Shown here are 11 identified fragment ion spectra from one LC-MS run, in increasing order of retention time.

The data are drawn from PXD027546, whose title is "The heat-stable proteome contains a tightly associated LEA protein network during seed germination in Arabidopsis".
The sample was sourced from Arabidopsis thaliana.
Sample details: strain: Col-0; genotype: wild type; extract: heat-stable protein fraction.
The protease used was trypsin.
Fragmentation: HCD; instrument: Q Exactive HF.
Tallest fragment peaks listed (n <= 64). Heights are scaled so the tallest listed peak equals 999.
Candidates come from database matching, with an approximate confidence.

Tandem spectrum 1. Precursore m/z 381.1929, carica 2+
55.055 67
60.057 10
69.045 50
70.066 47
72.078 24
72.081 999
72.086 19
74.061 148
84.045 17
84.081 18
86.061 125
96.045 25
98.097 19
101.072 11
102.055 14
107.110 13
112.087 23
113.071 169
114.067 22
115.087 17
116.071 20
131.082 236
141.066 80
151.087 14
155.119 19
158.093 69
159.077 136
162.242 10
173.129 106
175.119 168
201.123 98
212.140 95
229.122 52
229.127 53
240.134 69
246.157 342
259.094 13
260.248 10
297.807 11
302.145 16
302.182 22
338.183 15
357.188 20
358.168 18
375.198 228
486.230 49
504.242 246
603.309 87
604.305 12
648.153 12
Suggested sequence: GTVEEAR - 0.98
Modified residues: none
Explained intensity: 77%
Neutral mass: 760.371 Da
What each peak is:
- y1, 175.119
- y2, 246.157
- y3, 375.198
- y4, 504.242
- y5, 603.309
- b2, 159.077
- y1-NH3, 158.093
- y2-NH3, 229.127
- y3-H2O, 357.188
- y4-H2O, 486.230
- b2-H2O, 141.066
- b3-H2O, 240.134
- a2, 131.082
- TV-CO internal, 173.129
- TV internal, 201.123
- EE internal, 259.094
- Imm-V, 72.081
- Imm-T, 74.061
- Imm-E-H2O, 84.045
- Imm-E, 102.055
- Imm-R-NH3, 112.087

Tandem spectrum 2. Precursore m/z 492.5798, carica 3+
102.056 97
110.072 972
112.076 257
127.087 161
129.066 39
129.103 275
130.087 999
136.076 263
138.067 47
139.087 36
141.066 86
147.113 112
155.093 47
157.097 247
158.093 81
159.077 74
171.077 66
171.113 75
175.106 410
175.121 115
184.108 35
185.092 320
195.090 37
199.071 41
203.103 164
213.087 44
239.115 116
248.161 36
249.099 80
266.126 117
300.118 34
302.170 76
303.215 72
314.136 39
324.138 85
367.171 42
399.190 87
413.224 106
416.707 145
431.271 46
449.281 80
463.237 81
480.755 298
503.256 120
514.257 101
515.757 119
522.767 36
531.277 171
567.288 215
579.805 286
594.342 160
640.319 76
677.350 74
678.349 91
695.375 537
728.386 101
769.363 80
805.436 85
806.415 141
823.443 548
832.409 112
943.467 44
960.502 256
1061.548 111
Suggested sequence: TTDPTHQTYQRK - 0.99
Modified residues: none
Explained intensity: 61%
Source protein: Late embryogenesis abundant protein 29 (LEA29, Q9LW12)
Protein positions: 214-225
Neutral mass: 1474.718 Da
What each peak is:
- y1, 147.113
- y2, 303.215
- y3, 431.271
- y4, 594.342
- y6, 823.443
- y7, 960.502
- y7++, 480.755
- y8, 1061.548
- y8++, 531.277
- y9++, 579.805
- b2, 203.103
- y1-H2O, 129.103
- y1-NH3, 130.087
- y6-H2O, 805.436
- y6-NH3, 806.415
- y7-NH3, 943.467
- y8-NH3++, 522.767
- b2-H2O, 185.092
- b3-H2O, 300.118
- a2, 175.106
- DP internal, 213.087
- TH internal, 239.115
- HQ internal, 266.126
- TDP internal, 314.136
- THQ internal, 367.171
- Imm-H, 110.072
- Imm-Y, 136.076

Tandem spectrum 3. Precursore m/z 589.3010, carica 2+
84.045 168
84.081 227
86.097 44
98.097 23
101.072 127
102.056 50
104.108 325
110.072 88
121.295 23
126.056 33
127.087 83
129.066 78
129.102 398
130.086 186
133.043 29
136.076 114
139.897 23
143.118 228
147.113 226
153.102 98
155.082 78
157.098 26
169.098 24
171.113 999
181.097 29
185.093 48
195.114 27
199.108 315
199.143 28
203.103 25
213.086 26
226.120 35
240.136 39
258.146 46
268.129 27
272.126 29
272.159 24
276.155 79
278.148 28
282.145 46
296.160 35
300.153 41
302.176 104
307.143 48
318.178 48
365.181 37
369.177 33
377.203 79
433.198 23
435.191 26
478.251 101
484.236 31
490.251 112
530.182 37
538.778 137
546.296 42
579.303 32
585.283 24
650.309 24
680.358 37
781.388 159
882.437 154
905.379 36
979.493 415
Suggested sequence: TPPTTTTTTEK - 0.99
Modified residues: none
Explained intensity: 65%
Neutral mass: 1176.587 Da
What each peak is:
- y1, 147.113
- y2, 276.155
- y3, 377.203
- y4, 478.251
- y5, 579.303
- y7, 781.388
- y8, 882.437
- y9, 979.493
- y9++, 490.251
- y10++, 538.778
- b2, 199.108
- b3, 296.160
- y1-H2O, 129.102
- y1-NH3, 130.086
- y2-H2O, 258.146
- b2-H2O, 181.097
- b3-H2O, 278.148
- a2, 171.113
- TT-H2O internal, 185.093
- PP internal, 195.114
- TT internal, 203.103
- PTT-H2O internal, 282.145
- PTT internal, 300.153
- Imm-E-H2O, 84.045
- Imm-K-NH3, 84.081
- Imm-E, 102.056

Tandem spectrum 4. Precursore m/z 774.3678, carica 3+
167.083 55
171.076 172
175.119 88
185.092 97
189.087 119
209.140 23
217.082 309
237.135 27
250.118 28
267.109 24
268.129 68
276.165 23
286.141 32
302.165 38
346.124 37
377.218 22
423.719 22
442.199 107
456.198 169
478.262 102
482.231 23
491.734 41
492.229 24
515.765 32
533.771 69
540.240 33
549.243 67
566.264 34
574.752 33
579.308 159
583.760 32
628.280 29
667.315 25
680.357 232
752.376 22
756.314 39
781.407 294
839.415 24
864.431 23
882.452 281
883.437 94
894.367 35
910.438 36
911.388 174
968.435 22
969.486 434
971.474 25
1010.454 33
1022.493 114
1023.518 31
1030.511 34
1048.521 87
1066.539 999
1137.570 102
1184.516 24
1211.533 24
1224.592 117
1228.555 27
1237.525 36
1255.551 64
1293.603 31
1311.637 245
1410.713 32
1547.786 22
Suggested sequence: TDEGNKEHVSSAPSTTTTTTTR - 0.99
Modified residues: none
Explained intensity: 81%
Neutral mass: 2320.082 Da
What each peak is:
- y1, 175.119
- y2, 276.165
- y3, 377.218
- y4, 478.262
- y5, 579.308
- y6, 680.357
- y7, 781.407
- y8, 882.452
- y9, 969.486
- y10, 1066.539
- y10++, 533.771
- y11, 1137.570
- y12, 1224.592
- y13, 1311.637
- y14, 1410.713
- y15, 1547.786
- b2, 217.082
- b3, 346.124
- b8, 911.388
- b8++, 456.198
- b9, 1010.454
- b10++, 549.243
- b11, 1184.516
- b12, 1255.551
- b12++, 628.280
- y8-H2O, 864.431
- y10-H2O, 1048.521
- b7-H2O, 756.314
- b8-NH3, 894.367
- b10-H2O++, 540.240
- b11-H2O++, 583.760
- a2, 189.087
- PS-H2O internal, 167.083
- PS internal, 185.092
- HV-CO internal, 209.140
- HV internal, 237.135
- EH internal, 267.109
- PST-H2O internal, 268.129
- PST internal, 286.141

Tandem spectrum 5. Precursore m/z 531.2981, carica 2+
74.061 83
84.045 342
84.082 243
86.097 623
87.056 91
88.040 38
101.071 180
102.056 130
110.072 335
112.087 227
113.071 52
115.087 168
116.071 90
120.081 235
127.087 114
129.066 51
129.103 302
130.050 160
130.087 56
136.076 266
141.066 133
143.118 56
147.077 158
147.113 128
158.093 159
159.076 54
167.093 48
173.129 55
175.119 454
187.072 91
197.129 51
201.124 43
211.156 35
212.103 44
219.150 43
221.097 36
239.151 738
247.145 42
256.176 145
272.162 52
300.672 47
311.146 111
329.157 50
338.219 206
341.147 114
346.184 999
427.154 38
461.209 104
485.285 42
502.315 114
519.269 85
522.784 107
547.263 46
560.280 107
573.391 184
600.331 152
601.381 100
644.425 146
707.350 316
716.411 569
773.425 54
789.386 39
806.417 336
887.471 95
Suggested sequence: VRVFVDGNR - 0.99
Modified residues: none
Explained intensity: 53%
Source protein: Protease inhibitor (At2g38870, Q9ZV18)
Protein positions: 53-61
Neutral mass: 1060.582 Da
What each peak is:
- y1, 175.119
- y3, 346.184
- y4, 461.209
- y5, 560.280
- y6, 707.350
- y7, 806.417
- b2, 256.176
- b4, 502.315
- b5, 601.381
- b6, 716.411
- b7, 773.425
- b8, 887.471
- y1-NH3, 158.093
- y3-NH3, 329.157
- y7-NH3, 789.386
- b2-NH3, 239.151
- b3-NH3, 338.219
- b4-NH3, 485.285
- a5, 573.391
- p-NH3++, 522.784
- VF-CO internal, 219.150
- VF internal, 247.145
- Imm-N, 87.056
- Imm-D, 88.040
- Imm-R-NH3, 112.087
- Imm-F, 120.081

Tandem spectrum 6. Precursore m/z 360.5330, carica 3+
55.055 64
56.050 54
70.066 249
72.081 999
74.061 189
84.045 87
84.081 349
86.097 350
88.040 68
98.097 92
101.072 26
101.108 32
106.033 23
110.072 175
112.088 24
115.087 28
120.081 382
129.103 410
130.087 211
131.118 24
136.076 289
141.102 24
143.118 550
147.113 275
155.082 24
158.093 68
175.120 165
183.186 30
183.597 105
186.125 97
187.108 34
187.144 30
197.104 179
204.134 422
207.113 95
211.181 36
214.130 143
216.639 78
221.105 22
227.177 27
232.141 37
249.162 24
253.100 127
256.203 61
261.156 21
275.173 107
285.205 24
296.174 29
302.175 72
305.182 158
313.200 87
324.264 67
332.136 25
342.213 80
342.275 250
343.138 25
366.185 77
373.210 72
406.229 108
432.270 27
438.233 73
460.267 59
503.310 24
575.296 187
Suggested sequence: GRVFDVTTGK - 0.99
Modified residues: none
Explained intensity: 54%
Source protein: Probable steroid-binding protein 3 (MP3, Q9SK39)
Protein positions: 26-35
Neutral mass: 1078.577 Da
What each peak is:
- y1, 147.113
- y1++, 74.061
- y2, 204.134
- y3, 305.182
- y4, 406.229
- b2, 214.130
- b3, 313.200
- b4, 460.267
- b5, 575.296
- y1-H2O, 129.103
- y1-NH3, 130.087
- y2-H2O, 186.125
- y2-NH3, 187.108
- b2-NH3, 197.104
- b3-NH3, 296.174
- a3, 285.205
- a4, 432.270
- Imm-V, 72.081
- Imm-K-NH3, 84.081
- Imm-D, 88.040
- Imm-K, 101.108
- Imm-R-NH3, 112.088
- Imm-F, 120.081

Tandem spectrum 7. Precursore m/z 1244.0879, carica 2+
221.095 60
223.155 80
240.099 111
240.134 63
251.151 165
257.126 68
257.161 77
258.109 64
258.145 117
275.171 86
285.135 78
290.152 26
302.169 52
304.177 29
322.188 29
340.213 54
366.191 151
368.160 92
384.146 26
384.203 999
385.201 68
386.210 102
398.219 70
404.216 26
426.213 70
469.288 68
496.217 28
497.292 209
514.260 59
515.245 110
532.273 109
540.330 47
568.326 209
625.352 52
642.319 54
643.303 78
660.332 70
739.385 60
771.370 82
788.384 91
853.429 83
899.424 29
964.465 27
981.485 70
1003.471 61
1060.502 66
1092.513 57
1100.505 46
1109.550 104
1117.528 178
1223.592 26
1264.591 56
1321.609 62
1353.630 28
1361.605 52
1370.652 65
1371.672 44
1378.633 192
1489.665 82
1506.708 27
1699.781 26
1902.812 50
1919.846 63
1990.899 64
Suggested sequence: VFHLAGNNQQGGFGGSQQQQEQK - 0.99
Modified residues: none
Explained intensity: 88%
Neutral mass: 2486.161 Da
What each peak is:
- y2, 275.171
- y3, 404.216
- y4, 532.273
- y5, 660.332
- y6, 788.384
- y8, 1003.471
- y9, 1060.502
- y10, 1117.528
- y11, 1264.591
- y12, 1321.609
- y13, 1378.633
- y14, 1506.708
- y18, 1919.846
- y19, 1990.899
- b3, 384.203
- b4, 497.292
- b5, 568.326
- b6, 625.352
- b7, 739.385
- b8, 853.429
- b9, 981.485
- b10, 1109.550
- b12, 1223.592
- b13, 1370.652
- b17, 1699.781
- y2-H2O, 257.161
- y2-NH3, 258.145
- y3-H2O, 386.210
- y4-H2O, 514.260
- y4-NH3, 515.245
- y5-H2O, 642.319
- y5-NH3, 643.303
- y6-NH3, 771.370
- y7-NH3, 899.424
- y10-NH3, 1100.505
- y13-NH3, 1361.605
- y14-NH3, 1489.665
- y18-NH3, 1902.812
- b3-H2O, 366.191
- b9-NH3, 964.465
- b10-NH3, 1092.513
- b13-NH3, 1353.630
- a5, 540.330
- HL-CO internal, 223.155
- QE-H2O internal, 240.099
- HL internal, 251.151
- QQ internal, 257.126
- QE internal, 258.109
- FH internal, 285.135
- HLA internal, 322.188
- FHL internal, 398.219

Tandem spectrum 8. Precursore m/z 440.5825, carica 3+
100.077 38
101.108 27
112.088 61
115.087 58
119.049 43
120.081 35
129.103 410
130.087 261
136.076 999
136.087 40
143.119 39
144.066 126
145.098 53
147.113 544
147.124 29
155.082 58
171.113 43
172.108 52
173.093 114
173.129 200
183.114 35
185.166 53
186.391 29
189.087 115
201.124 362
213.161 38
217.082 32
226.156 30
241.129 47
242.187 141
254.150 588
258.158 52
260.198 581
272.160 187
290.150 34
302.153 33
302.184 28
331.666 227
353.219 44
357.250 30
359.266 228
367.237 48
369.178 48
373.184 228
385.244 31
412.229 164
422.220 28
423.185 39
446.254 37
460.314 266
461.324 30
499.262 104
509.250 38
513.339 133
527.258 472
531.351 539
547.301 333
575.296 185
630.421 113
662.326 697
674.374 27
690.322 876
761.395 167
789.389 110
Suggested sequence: DTRPGYVATVLK - 0.99
Modified residues: none
Explained intensity: 84%
Neutral mass: 1318.726 Da
What each peak is:
- y1, 147.113
- y2, 260.198
- y3, 359.266
- y4, 460.314
- y5, 531.351
- y6, 630.421
- b2, 217.082
- b3, 373.184
- b5, 527.258
- b6, 690.322
- b7, 789.389
- y1-H2O, 129.103
- y1-NH3, 130.087
- y2-H2O, 242.187
- y5-H2O, 513.339
- b5-H2O, 509.250
- a2, 189.087
- a5, 499.262
- a6, 662.326
- a7, 761.395
- VA-CO internal, 143.119
- AT-CO internal, 145.098
- PG internal, 155.082
- VA internal, 171.113
- AT internal, 173.093
- TV-CO internal, 173.129
- TV-H2O internal, 183.114
- VL-CO internal, 185.166
- TV internal, 201.124
- VL internal, 213.161
- VAT-H2O internal, 254.150
- TR internal, 258.158
- VAT internal, 272.160
- ATVL internal, 385.244
- TRPG internal, 412.229
- Imm-K, 101.108
- Imm-R-NH3, 112.088
- Imm-Y, 136.076

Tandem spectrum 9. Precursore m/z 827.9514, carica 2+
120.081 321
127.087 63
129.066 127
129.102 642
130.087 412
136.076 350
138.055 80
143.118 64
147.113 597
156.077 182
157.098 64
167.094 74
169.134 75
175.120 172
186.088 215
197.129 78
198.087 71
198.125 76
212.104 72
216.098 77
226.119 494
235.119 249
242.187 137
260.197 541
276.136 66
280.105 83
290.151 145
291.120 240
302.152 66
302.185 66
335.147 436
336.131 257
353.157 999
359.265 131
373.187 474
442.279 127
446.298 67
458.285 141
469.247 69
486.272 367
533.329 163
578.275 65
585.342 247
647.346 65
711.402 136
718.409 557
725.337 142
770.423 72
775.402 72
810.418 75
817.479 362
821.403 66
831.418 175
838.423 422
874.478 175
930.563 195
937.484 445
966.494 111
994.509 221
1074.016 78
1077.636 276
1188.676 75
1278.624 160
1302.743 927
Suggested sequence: TNHPQFLVGQSSVLK - 0.99
Modified residues: none
Explained intensity: 77%
Neutral mass: 1653.888 Da
What each peak is:
- y1, 147.113
- y2, 260.197
- y3, 359.265
- y4, 446.298
- y5, 533.329
- y7, 718.409
- y8, 817.479
- y9, 930.563
- y10, 1077.636
- y12, 1302.743
- b2, 216.098
- b3, 353.157
- b6, 725.337
- b7, 838.423
- b8, 937.484
- b8++, 469.247
- b9, 994.509
- y1-H2O, 129.102
- y1-NH3, 130.087
- y2-H2O, 242.187
- y13-H2O++, 711.402
- b2-H2O, 198.087
- b3-H2O, 335.147
- b3-NH3, 336.131
- b12-H2O, 1278.624
- VG internal, 157.098
- GQ internal, 186.088
- PQ-CO internal, 198.125
- PQ internal, 226.119
- HP internal, 235.119
- QF internal, 276.136
- PQF internal, 373.187
- PQFL internal, 486.272
- PQFLV internal, 585.342
- Imm-F, 120.081

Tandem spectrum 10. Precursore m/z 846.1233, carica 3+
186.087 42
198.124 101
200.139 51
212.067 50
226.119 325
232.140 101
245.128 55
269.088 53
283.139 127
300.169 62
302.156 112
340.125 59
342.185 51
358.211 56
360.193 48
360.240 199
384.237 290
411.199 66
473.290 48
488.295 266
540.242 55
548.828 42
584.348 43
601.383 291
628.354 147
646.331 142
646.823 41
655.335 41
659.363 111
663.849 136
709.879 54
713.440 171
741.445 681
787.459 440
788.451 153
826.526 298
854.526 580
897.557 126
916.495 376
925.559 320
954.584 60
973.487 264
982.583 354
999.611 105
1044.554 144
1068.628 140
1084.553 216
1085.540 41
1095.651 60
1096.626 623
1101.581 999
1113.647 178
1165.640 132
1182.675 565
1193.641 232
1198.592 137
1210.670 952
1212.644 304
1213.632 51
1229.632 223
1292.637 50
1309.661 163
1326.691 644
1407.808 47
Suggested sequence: NLRPFLIAGNNPQGQEWLQGRK - 0.99
Modified residues: none
Explained intensity: 81%
Source protein: 12S seed storage protein CRB (CRB, P15456)
Protein positions: 180-201
Neutral mass: 2535.348 Da
What each peak is:
- y3, 360.240
- y4, 488.295
- y5, 601.383
- y6, 787.459
- y7, 916.495
- y8, 1044.554
- y9, 1101.581
- y10, 1229.632
- y11, 1326.691
- y11++, 663.849
- b3, 384.237
- b5, 628.354
- b6, 741.445
- b7, 854.526
- b8, 925.559
- b9, 982.583
- b10, 1096.626
- b10++, 548.828
- b11, 1210.670
- y5-NH3, 584.348
- y9-NH3, 1084.553
- y11-NH3, 1309.661
- y11-NH3++, 655.335
- b4-H2O++, 232.140
- b11-NH3, 1193.641
- b13-NH3++, 709.879
- a2, 200.139
- a7, 826.526
- a9, 954.584
- a10, 1068.628
- a11, 1182.675
- QG internal, 186.087
- PQ-CO internal, 198.124
- PQ internal, 226.119
- PF internal, 245.128
- PQG internal, 283.139
- WL internal, 300.169
- PFL internal, 358.211
- PQGQ internal, 411.199
- PQGQE internal, 540.242

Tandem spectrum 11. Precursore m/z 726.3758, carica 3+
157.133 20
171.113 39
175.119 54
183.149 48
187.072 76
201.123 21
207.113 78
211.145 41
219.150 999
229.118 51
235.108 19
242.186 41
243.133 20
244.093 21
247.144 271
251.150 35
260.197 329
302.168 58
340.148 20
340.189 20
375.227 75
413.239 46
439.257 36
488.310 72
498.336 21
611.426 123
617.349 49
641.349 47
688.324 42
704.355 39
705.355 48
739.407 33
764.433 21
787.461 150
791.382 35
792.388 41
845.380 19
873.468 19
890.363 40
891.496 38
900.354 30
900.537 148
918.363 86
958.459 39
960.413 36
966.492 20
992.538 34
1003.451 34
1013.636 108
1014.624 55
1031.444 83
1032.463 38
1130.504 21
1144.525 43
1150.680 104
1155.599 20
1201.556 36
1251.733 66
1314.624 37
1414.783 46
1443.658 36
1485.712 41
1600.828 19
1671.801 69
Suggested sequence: FVADGSGEYTHLLGLELDLK - 0.99
Modified residues: none
Explained intensity: 63%
Neutral mass: 2176.106 Da
What each peak is:
- y2, 260.197
- y3, 375.227
- y4, 488.310
- y5, 617.349
- y7, 787.461
- y8, 900.537
- y9, 1013.636
- y10, 1150.680
- y11, 1251.733
- y12, 1414.783
- y14, 1600.828
- b2, 247.144
- y2-H2O, 242.186
- b16-H2O, 1671.801
- a2, 219.150
- VA internal, 171.113
- AD internal, 187.072
- LD-CO internal, 201.123
- LD internal, 229.118
- LE internal, 243.133
- ADG internal, 244.093
- HL internal, 251.150
- LGLE internal, 413.239